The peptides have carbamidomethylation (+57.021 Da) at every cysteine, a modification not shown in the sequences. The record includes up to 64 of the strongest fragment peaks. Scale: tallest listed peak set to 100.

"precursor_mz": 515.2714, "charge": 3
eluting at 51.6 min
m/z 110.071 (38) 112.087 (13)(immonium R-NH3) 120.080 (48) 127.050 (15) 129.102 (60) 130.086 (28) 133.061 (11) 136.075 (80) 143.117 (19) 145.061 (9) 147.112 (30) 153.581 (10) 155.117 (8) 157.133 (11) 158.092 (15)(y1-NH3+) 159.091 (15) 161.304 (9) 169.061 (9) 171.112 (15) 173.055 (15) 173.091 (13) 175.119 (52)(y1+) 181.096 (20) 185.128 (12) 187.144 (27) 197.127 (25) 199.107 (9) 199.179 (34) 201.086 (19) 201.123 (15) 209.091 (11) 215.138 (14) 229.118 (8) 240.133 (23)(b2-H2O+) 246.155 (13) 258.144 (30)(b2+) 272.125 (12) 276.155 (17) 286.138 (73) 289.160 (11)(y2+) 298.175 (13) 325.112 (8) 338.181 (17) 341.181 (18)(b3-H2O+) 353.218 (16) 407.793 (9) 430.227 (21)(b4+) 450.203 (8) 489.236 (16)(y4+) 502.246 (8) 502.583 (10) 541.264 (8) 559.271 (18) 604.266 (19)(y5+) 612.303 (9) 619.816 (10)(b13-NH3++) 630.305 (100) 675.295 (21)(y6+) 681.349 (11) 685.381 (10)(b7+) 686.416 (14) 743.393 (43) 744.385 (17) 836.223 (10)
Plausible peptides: {"EKTAIAAALADAENR": "very strong"}
PTMs: none
Formula: C64H110N20O24
Calculated mass: 1542.8002 Da
Mass error: -5.1 ppm
Protein match: OmpA-like domain-containing protein (NITMOv2_2507, A0A0K2GD97)
Organism: Nitrospira moscoviensis
Observed mass: 1542.792 Da
Order not shown by the fragments: E1-K2, T3-A4, I5-A7, A8-L9, A12-E13

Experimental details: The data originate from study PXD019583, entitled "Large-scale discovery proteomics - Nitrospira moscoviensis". The sample derives from Nitrospira moscoviensis. Sample details: run type: fraction series; strain: M-1; genome: NZ_CP011801.1; material: cells; medium: NOB mineral salts medium with nitrite; setting: membrane bioreactor, steady state; extract: soluble protein fraction, high pH reversed-phase fractionated; fraction: high pH fraction 3. The digestion used trypsin. MS used: Q Exactive.